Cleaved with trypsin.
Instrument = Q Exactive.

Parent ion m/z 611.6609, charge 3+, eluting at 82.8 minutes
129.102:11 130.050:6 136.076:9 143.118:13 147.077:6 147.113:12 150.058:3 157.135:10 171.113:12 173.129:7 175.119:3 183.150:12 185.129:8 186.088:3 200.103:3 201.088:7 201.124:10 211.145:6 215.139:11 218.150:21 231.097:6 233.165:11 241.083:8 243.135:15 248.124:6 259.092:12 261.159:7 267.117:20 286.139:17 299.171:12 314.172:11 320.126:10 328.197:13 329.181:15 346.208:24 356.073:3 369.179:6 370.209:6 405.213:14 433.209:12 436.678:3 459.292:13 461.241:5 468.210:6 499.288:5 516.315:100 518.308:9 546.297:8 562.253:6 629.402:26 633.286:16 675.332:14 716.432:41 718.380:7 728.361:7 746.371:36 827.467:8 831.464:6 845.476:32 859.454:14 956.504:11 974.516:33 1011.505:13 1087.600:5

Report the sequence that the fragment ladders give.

The precursor at m/z 611.6609 with charge 3+ has a neutral mass of 1831.961 Da.

y series, C-terminal residue first, counted from water plus a proton (19.018):
y1 147.113: +128.095 = K
y2 218.150: +71.037 = A
y3 346.208: +128.058 = Q
y4 459.292: +113.084 = L/I
y5 516.315: +57.023 = G
y6 629.402: +113.087 = L/I
y7 716.432: +87.030 = S
y8 845.476: +129.044 = E
y9 974.516: +129.040 = E
y10 1087.600: +113.084 = L/I
The last y ion falls 745.37 short of MH+, which corresponds to an unread stretch

The b series goes from the N-terminus, and its starting value is a proton (1.007):
b2 171.113: +170.106 = maybe A + V, or G + L/I; order not shown
b3 286.139: +115.026 = D
b4 433.209: +147.070 = F
b5 546.297: +113.088 = L/I
b6 675.332: +129.035 = E
b7 746.371: +71.039 = A
b8 859.454: +113.083 = L/I

Combined: (170.106 Da)DFLEALEESLGLQAK. These steps give only the mass of each gap. Mass does not tell L from I, so L stands for either.

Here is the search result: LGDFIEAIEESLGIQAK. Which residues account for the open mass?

- LG: calculated 170.106, observed 170.106
Total: 1831.957 Da calculated, 1831.961 Da from the precursor.

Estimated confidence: 99%
Ion assignments:
129.102 → y1-H2O
143.118 → a2
147.113 → y1
157.135 → internal AI-CO
171.113 → b2
185.129 → internal AI
200.103 → internal QA
201.088 → internal EA
201.124 → y2-NH3
215.139 → internal IE-CO
218.150 → y2
231.097 → internal EE-CO
233.165 → internal FI-CO
241.083 → internal EE-H2O
243.135 → internal IE
259.092 → internal EE
261.159 → internal FI
286.139 → b3
299.171 → internal GIQ
314.172 → internal IEA
320.126 → internal GDF
328.197 → y3-H2O
329.181 → y3-NH3
346.208 → y3
370.209 → internal GIQA
405.213 → a4
433.209 → b4
459.292 → y4
461.241 → internal FIEA
499.288 → y5-NH3
516.315 → y5
546.297 → b5
629.402 → y6
675.332 → b6
716.432 → y7
718.380 → a7
728.361 → b7-H2O
746.371 → b7
827.467 → y8-H2O
831.464 → a8
845.476 → y8
859.454 → b8
956.504 → y9-H2O
974.516 → y9
1087.600 → y10